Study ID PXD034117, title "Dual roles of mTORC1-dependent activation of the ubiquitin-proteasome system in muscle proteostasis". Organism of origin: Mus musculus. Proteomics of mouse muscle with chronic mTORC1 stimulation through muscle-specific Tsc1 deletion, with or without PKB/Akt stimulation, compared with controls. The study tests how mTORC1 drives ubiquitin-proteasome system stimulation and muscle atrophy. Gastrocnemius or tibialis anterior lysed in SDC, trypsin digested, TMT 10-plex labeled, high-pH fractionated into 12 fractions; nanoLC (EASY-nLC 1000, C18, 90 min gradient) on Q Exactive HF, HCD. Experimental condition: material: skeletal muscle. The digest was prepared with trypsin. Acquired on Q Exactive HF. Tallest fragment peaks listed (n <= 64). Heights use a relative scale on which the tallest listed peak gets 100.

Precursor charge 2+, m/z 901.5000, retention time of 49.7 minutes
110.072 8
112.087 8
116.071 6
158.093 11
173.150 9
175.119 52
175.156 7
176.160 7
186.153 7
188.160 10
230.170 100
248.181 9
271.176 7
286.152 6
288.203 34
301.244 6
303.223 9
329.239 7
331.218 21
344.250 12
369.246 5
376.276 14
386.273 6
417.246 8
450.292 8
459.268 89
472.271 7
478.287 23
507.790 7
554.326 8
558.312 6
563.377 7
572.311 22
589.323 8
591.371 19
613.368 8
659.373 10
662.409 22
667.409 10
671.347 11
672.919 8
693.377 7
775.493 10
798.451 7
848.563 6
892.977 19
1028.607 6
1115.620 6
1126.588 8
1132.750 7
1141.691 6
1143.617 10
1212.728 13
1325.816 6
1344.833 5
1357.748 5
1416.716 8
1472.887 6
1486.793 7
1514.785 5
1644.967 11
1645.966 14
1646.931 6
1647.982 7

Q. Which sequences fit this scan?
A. (tmt)-RANLMQAEIEELR (99%)

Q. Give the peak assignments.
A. 175.119 -> y(1), 288.203 -> y(2), 417.246 -> y(3), 659.373 -> y(5), 1416.716 -> y(12), 386.273 -> b(1), 472.271 -> b(6)²⁺, 507.790 -> b(7)²⁺, 1143.617 -> b(8), 572.311 -> b(8)²⁺, 693.377 -> b(10)²⁺, 1514.785 -> b(11), 158.093 -> y(1)-NH3, 271.176 -> y(2)-NH3, 554.326 -> b(3)-NH3, 667.409 -> b(4)-NH3, 798.451 -> b(5)-NH3, 1126.588 -> b(8)-NH3, 1115.620 -> a(8), 1486.793 -> a(11), 892.977 -> p-NH3²⁺, 112.087 -> Imm-R-NH3, 230.170 -> tag ion

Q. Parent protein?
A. Myosin-4 (Myh4, Q5SX39), residues 1681 to 1693.

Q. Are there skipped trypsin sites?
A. After R1; 1 in total.

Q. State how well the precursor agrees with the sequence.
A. Theoretical m/z 901.4932; mass error +7.5 ppm.

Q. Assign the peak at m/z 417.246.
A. It is y(3) at m/z 417.246: the last 3 residues (ELR), charge 1+.